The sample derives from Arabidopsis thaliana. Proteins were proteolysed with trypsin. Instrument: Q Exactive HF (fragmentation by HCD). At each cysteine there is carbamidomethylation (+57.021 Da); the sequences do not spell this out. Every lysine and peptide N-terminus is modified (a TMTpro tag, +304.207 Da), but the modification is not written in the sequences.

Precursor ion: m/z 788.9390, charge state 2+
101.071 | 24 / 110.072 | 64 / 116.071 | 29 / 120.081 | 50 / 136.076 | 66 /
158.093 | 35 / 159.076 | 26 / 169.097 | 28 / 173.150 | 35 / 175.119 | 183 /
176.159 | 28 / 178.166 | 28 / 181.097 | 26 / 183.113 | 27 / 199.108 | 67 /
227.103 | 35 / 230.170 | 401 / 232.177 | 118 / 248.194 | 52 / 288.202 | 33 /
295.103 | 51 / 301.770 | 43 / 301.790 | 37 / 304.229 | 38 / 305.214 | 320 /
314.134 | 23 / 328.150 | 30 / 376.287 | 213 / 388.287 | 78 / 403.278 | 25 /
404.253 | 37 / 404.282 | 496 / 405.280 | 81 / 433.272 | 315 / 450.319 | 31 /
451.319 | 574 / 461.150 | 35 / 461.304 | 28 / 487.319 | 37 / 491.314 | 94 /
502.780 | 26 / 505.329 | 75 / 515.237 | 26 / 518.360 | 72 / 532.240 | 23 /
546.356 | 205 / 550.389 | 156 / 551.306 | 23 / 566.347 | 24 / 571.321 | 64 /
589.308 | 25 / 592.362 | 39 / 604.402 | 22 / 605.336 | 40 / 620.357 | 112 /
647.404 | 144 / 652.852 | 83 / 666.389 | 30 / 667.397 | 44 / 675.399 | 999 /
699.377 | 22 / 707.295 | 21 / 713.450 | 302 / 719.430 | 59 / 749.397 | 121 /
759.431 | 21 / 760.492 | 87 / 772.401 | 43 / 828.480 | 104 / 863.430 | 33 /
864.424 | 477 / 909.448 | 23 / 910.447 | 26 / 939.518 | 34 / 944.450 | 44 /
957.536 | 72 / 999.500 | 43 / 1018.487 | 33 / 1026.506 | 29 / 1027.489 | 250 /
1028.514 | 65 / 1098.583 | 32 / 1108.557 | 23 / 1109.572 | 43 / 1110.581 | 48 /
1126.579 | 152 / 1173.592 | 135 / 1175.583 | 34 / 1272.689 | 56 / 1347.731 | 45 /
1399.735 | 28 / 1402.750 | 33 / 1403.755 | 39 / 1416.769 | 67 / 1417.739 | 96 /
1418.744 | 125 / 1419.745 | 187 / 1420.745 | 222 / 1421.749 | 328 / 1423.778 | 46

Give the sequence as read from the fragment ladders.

Precursor at m/z 788.9390 and 2+, hence neutral mass 1575.863 Da.

y fragments, read from the C-terminus, starting with one water and one proton (19.018):
y1 451.319: +432.301 = K(+304.21)
y2 550.389: +99.070 = V
y3 713.450: +163.061 = Y
y4 828.480: +115.030 = D
y(n) 1173.592: +345.112 = a gap, not read here
The whole peptide (MH+) lies 403.28 above the last y ion, matching V with the terminal +304.21

Take a proton (1.007) as the start and read the b series from the N-terminus:
b1 404.282: +403.275 = V with the terminal +304.21
b2 491.314: +87.032 = S
b3 620.357: +129.043 = E
b4 749.397: +129.040 = E
b5 864.424: +115.027 = D
b6 1027.489: +163.065 = Y
How far from the last b ion to MH+ minus water? 531.37 = a gap that fits K(+304.21) + V (order open)

Result: VSEEDYVK, 1575.864 Da (calculated).

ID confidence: secure, 99%
Peak assignments: 451.319 [y1]; 550.389 [y2]; 713.450 [y3]; 828.480 [y4]; 1173.592 [y7]; 404.282 [b1]; 491.314 [b2]; 620.357 [b3]; 749.397 [b4]; 864.424 [b5]; 1027.489 [b6]; 939.518 [y5-H2O]; 1108.557 [b7-H2O]; 376.287 [a1]; 592.362 [a3]; 999.500 [a6]; 461.150 [internal-SEED]; 136.076 [immonium Y]; 305.214 [tag ion]